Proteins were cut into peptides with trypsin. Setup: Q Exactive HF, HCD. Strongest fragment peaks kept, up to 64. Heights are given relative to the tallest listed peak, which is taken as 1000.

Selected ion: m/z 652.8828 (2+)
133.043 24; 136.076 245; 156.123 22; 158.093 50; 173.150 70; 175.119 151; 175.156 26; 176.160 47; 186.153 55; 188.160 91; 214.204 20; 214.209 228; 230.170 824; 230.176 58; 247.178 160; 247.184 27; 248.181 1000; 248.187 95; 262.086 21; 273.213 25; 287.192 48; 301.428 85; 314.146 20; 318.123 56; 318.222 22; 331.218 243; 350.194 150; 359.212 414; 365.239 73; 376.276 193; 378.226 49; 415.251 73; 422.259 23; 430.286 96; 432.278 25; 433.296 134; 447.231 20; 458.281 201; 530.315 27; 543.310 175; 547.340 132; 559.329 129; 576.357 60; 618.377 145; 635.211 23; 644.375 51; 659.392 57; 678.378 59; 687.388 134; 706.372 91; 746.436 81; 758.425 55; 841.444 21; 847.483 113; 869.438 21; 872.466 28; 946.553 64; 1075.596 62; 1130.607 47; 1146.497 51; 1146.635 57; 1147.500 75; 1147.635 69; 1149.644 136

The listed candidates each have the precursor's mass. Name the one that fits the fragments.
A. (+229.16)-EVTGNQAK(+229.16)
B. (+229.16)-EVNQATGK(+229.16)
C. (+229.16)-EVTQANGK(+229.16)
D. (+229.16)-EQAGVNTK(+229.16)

C. Totals of matched b and y ions: 7 for A, 7 for B, 13 for C and 3 for D.

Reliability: 99%
Ion assignments: 376.276 y1; 433.296 y2; 547.340 y3; 618.377 y4; 746.436 y5; 847.483 y6; 946.553 y7; 359.212 b1; 458.281 b2; 559.329 b3; 687.388 b4; 758.425 b5; 872.466 b6; 530.315 y3-17; 331.218 a1; 430.286 a2; 659.392 a4; 644.375 precursor-17^2; 314.146 int. QAN; 230.170 cleaved tag